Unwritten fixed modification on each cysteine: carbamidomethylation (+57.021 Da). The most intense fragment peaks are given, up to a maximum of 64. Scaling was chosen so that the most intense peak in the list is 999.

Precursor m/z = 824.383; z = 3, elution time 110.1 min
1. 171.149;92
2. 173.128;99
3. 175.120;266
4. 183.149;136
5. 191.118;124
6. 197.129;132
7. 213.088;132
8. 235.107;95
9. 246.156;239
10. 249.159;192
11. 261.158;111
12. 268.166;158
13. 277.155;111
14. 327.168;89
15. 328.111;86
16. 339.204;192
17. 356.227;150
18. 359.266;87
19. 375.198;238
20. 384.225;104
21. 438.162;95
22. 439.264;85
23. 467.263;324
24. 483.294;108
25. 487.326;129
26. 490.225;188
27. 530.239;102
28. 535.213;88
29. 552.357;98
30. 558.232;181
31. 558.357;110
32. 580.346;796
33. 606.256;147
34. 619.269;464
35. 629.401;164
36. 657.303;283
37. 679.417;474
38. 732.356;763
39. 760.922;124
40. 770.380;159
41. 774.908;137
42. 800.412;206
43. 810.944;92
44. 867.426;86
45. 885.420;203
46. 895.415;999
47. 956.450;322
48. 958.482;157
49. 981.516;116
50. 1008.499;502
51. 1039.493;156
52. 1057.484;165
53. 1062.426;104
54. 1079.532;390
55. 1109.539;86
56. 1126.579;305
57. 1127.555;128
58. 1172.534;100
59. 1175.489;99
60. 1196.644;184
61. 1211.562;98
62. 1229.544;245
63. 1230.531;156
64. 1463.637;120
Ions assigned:
175.120 → y1 +R
246.156 → y2 +A
375.198 → y3 +E
490.225 → y4 +D
619.269 → y5 +E
732.356 → y6 +I
895.415 → y7 +Y
1008.499 → y8 +L
1079.532 → y9 +A
558.232 → b5
657.303 → b6 +V
770.380 → b7 +L
885.420 → b8 +D
956.450 → b9 +A
1057.484 → b10 +T
1172.534 → b11 +N(+0.98)
1229.544 → b12 +G
1463.637 → b14 +YA
1039.493 → b10-H2O
191.118 → a2
530.239 → a5
235.107 → internal FS
249.159 → internal LY-CO
277.155 → internal LY
Call: AFSDHVLDATN(+0.98)GYALYIEDEAR
Estimated probability: 0.98
Mods: deamidation on N11
Molecular formula: C109H159N27O39
Matched intensity: 51%
Source protein: oligopeptidase A (prlC, Q1LP49)
Species: Cupriavidus metallidurans
Order not shown by the fragments: A1-H5

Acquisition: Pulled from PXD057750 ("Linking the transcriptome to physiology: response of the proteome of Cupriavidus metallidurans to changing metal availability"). Sampled organism(s): Cupriavidus metallidurans CH34. Conditions of this sample: medium: Tris-buffered mineral salt medium with sodium gluconate. Proteins were proteolysed with trypsin. Instrument = Orbitrap Exploris 480; fragmentation = HCD.